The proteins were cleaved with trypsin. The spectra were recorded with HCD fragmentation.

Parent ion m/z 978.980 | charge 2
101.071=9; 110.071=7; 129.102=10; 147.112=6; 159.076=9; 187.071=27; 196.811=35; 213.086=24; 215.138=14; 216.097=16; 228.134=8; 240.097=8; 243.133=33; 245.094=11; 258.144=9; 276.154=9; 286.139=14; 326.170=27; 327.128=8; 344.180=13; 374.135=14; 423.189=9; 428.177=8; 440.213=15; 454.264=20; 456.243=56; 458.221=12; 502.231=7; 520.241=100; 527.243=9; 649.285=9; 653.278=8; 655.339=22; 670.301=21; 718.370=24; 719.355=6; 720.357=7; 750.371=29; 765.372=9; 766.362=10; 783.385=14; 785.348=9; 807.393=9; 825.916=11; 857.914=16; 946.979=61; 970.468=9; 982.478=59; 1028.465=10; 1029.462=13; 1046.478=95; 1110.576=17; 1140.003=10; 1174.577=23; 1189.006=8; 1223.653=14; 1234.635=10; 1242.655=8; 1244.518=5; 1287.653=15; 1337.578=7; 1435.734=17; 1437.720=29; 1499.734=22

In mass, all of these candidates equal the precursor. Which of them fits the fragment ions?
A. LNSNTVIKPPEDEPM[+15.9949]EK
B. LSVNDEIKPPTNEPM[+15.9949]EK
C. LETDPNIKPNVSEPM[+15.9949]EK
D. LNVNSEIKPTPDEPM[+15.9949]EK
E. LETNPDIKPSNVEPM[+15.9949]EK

The answer is E, LETNPDIKPSNVEPM[+15.9949]EK.

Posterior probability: 99%
Fragment annotation: 147.112 = y1; 276.154 = y2; 423.189 = y3; 520.241 = y4; 649.285 = y5; 1046.478 = y9; 1174.577 = y10; 1287.653 = y11; 1499.734 = y13; 750.371 = y13++; 807.393 = y14++; 857.914 = y15++; 243.133 = b2; 344.180 = b3; 458.221 = b4; 670.301 = b6; 783.385 = b7; 456.243 = b8++; 1437.720 = b13; 719.355 = b13++; 129.102 = y1-H2O; 258.144 = y2-H2O; 502.231 = y4-H2O; 982.478 = y9-CH4SO; 1028.465 = y9-H2O; 1110.576 = y10-CH4SO; 1223.653 = y11-CH4SO; 1435.734 = y13-CH4SO; 718.370 = y13-CH4SO++; 825.916 = y15-CH4SO++; 326.170 = b3-H2O; 440.213 = b4-H2O; 653.278 = b6-NH3; 765.372 = b7-H2O; 766.362 = b7-NH3; 215.138 = a2; 946.979 = precursor-CH4SO++; 970.468 = precursor-NH3++; 213.086 = int. PD; 216.097 = int. TN; 245.094 = int. PM[+15.9949]; 327.128 = int. NPD; 374.135 = int. EPM[+15.9949]; 428.177 = int. TNPD; 454.264 = int. PDIK; 527.243 = int. PSNVE